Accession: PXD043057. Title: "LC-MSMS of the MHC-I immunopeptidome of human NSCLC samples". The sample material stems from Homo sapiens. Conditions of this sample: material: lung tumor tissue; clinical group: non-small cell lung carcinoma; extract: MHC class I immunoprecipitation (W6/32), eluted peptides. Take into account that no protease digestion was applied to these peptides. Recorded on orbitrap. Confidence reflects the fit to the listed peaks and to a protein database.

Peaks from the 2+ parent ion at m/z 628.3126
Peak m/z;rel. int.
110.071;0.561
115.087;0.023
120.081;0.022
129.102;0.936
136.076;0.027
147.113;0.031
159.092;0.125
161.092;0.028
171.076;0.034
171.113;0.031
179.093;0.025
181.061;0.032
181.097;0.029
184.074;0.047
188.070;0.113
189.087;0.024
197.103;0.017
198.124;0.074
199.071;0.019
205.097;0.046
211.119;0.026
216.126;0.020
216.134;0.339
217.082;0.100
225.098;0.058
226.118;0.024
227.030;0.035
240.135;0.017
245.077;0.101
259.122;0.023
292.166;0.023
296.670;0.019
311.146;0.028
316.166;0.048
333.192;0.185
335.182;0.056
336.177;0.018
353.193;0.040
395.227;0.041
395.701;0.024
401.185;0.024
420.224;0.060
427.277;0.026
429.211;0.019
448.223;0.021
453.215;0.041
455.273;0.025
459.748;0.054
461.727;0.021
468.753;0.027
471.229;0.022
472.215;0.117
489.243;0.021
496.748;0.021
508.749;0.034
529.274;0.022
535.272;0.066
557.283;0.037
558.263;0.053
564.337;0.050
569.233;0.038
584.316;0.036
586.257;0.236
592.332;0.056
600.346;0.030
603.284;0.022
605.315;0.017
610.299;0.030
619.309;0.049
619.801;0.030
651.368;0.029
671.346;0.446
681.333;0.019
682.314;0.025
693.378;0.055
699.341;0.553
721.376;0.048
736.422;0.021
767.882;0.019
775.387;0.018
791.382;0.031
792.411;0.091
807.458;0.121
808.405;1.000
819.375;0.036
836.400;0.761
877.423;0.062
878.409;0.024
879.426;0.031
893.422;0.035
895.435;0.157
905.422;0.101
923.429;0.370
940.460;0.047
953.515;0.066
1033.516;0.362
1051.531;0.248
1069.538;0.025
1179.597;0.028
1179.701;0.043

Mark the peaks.
a7 at 808.405 | b7 at 836.400 | Imm-H at 110.071 | b6 at 699.341 | a6 at 671.346 | b8 at 923.429 | b9-H2O at 1033.516 | int(SK) at 216.134 | b9 at 1051.531 | b5 at 586.257 | y2 at 333.192 | a8 at 895.435 | Imm-W at 159.092 | b4 at 472.215 | b8-H2O at 905.422 | b2 at 245.077 | a2 at 217.082 | int(SK-H2O) at 198.124 | y3 at 420.224 | int(HS) at 225.098 | int(HSK-H2O) at 335.182 | a5 at 558.263 | p-H2O++ at 619.309 | y2-NH3 at 316.166 | y1 at 205.097 | b8-H2O++ at 453.215 | int(HSK) at 353.193 | b5-NH3 at 569.233 | y4 at 557.283 | b7-NH3 at 819.375 | p-NH3++ at 619.801 | int(ARNL) at 455.273 | b6-NH3 at 682.314 | int(EARN) at 471.229 | b6-H2O at 681.333 | int(HS-CO) at 197.103

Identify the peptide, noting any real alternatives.
DEARNLHSKW
Confidence in the match: 99%

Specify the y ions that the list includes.
y1, y2, y3 and y4.

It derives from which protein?
Spectrin beta chain, non-erythrocytic 1 (SPTBN1, Q01082), residues 1304 to 1313.